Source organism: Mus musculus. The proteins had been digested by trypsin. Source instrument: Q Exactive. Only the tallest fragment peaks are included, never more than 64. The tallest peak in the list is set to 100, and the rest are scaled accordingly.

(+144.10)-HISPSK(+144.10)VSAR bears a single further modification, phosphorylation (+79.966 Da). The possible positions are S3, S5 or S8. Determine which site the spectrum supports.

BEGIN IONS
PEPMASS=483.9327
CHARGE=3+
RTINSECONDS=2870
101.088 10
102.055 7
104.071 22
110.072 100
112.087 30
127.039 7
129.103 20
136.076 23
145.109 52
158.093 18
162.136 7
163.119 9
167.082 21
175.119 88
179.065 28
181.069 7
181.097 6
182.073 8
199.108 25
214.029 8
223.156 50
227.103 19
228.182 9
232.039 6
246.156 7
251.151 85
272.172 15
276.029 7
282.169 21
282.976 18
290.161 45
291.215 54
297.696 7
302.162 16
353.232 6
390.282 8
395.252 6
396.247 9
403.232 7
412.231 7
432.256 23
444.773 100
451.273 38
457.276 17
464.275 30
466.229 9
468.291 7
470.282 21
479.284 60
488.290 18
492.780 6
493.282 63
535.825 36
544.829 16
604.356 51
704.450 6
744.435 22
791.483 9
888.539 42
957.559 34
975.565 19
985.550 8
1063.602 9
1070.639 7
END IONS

The ions y7 2+ at 444.773, y6 at 791.483 and y7 at 888.539 fit S3 and not S5. The ion evidence from y4 at 432.256, y7 2+ at 444.773 and y7 at 888.539 matches a modified S3 and not a modification on S8. The modification is on S3: (+144.10)-HIS(+79.97)PSK(+144.10)VSAR.

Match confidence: high
Fragment matches: 110.072: immonium H; 112.087: immonium R-NH3; 145.109: intact tag; 158.093: y1-NH3; 175.119: y1; 246.156: y2; 282.169: b1; 395.252: b2; 396.247: y6 2+; 432.256: y4; 444.773: y7 2+; 451.273: parent-H3PO4 3+; 464.275: b3-H3PO4; 479.284: y8-H3PO4 2+; 535.825: y9-H3PO4 2+; 704.450: y5; 791.483: y6; 888.539: y7; 957.559: y8-H3PO4; 1070.639: y9-H3PO4